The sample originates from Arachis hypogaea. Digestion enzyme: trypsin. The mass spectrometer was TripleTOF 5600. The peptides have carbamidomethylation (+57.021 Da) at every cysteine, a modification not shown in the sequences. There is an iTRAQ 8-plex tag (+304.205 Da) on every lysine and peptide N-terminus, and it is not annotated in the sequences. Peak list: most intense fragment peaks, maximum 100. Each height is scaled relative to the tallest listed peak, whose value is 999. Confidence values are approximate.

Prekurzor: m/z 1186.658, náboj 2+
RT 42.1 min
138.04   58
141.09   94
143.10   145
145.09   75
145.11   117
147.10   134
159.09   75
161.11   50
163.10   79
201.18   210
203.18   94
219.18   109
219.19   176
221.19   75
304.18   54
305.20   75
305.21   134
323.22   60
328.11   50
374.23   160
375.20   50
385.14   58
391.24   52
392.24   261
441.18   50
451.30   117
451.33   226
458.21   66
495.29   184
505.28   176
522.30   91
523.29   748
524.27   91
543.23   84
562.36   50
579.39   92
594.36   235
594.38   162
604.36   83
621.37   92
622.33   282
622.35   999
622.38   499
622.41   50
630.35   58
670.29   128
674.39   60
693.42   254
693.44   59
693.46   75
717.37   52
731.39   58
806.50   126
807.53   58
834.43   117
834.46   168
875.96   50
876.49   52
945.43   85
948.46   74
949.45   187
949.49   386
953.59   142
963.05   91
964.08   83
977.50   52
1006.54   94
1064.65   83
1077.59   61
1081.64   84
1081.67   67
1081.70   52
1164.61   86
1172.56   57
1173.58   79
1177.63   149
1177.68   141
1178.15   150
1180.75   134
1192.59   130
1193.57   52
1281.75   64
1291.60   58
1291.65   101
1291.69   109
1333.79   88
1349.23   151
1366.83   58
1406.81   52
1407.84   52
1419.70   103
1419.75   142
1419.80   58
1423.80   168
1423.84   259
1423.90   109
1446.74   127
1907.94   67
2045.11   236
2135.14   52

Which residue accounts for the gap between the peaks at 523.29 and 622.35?
A difference of 99.06 is observed; it matches valine (V), residue mass 99.07.

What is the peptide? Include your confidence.
#1 SMVPDDGWVQFLNQK, probability 0.99

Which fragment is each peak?
451.33: y1
579.39: y2
693.42: y3
806.50: y4
953.59: y5
1081.64: y6
1423.80: y9
875.96: y12++
392.24: b1
523.29: b2
622.35: b3
834.43: b5
949.45: b6
1192.59: b8
1291.65: b9
1419.70: b10
562.36: y2-NH3
1406.81: y9-NH3
505.28: b2-H2O
604.36: b3-H2O
495.29: a2
594.36: a3
1177.63: p-H2O++
328.11: internal PDD
375.20: internal VQF
385.14: internal PDDG
159.09: W immonium
305.21: cleaved tag

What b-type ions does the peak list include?
b1, b2, b3, b5, b6, b8, b9 and b10.